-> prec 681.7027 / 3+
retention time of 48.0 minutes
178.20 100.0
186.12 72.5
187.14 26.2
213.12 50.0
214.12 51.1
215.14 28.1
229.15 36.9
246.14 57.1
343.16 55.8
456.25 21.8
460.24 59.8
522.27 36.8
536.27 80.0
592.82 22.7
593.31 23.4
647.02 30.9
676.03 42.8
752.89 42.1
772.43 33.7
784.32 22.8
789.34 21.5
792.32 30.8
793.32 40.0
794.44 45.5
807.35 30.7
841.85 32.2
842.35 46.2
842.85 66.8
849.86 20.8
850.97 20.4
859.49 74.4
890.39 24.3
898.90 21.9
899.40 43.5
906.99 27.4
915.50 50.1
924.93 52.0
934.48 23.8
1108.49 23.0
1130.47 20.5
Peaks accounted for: a2 (186.12), int. LT-CO (187.14), b2 (214.12), int. LT (215.14), b3 (343.16), b4 (456.25), y5 (460.24), b10²⁺ (536.27), b11²⁺ (592.82), b5 (593.31), p-NH3³⁺ (676.03), y16²⁺ (794.44), y17²⁺ (850.97), y9 (859.49), y18-NH3²⁺ (906.99), y18²⁺ (915.50), b9 (934.48)
Sequence: NVELHLGGNHLTGKLPSGLS
Confidence: probable, 90%
Alternatives: none in contention
PTMs: none | Calculated monoisotopic mass: 2042.0909 Da | Precursor mass error: -2.3 ppm | Intensity explained: 45% | Bond coverage: 8 of 19 | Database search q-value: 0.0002 | Protein: Leucine-rich repeat-containing N-terminal plant-type domain-containing protein (LOC112273894, A0A7I4CB87) | Protein positions: 297-316

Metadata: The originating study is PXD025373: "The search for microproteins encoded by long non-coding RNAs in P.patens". The sample was sourced from Physcomitrium patens. Conditions of this sample: material: gametophore; extract: endogenous peptides. Note that the peptides were measured with no protease digestion. The fragmentation method was HCD, and the measurements were made on Q Exactive HF.